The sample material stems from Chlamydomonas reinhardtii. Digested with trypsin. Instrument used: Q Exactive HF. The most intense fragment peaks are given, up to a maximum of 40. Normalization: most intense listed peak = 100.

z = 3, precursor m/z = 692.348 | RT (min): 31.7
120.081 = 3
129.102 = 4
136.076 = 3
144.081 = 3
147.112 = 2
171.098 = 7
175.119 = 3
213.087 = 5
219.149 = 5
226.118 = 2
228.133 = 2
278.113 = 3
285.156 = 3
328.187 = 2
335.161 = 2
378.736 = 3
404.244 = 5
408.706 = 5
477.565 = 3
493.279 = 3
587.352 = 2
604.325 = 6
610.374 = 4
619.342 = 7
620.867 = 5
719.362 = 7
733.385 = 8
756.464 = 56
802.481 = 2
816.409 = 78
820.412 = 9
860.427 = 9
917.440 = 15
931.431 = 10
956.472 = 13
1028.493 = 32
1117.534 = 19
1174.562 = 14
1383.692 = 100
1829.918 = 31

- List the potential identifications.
  KDVLYNLSNPDPDAEASVK
Confidence: 99%

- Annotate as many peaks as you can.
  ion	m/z
y1 +K	147.112
y4 +ASV	404.244
y6 +AE	604.325
y7 +D	719.362
y8 +P	816.409
y8²⁺	408.706
y9 +D	931.431
y10 +P	1028.493
b5	619.342
b6 +N	733.385
y1-H2O	129.102
b2-H2O	226.118
DVL internal	328.187
immonium Y	136.076

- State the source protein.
  Uncharacterized protein (CHLRE_13g581600v5, A8HTX7), residues 37 to 55.

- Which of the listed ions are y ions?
  y1, y4, y6, y7, y8, y9 and y10.

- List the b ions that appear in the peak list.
  b5 and b6.